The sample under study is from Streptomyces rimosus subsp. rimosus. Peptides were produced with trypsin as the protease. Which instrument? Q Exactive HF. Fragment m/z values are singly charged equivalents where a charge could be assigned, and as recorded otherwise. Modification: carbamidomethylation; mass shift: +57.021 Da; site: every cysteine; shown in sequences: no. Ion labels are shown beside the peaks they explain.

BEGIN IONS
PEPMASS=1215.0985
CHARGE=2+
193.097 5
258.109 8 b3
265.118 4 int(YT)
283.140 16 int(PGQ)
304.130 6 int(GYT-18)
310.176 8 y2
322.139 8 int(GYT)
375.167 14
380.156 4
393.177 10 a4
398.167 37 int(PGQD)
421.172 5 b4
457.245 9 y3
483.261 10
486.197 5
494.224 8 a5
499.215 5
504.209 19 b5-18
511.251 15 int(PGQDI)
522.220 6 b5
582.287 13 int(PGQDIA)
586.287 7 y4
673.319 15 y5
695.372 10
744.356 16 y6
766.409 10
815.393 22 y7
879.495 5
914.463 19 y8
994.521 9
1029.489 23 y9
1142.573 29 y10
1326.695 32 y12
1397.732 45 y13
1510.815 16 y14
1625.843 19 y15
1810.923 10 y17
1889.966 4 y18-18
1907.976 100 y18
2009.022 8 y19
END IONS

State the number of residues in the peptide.
Number of residues: 23.

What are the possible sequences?
EAGYTPGQDIALALDVAASEFYK - 0.99

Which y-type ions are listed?
y2, y3, y4, y5, y6, y7, y8, y9, y10, y12, y13, y14, y15, y17, y18 and y19.

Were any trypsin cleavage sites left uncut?
None were missed.

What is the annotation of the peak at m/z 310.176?
At m/z 310.176: y2, corresponding to the last 2 residues (YK), charge 1+.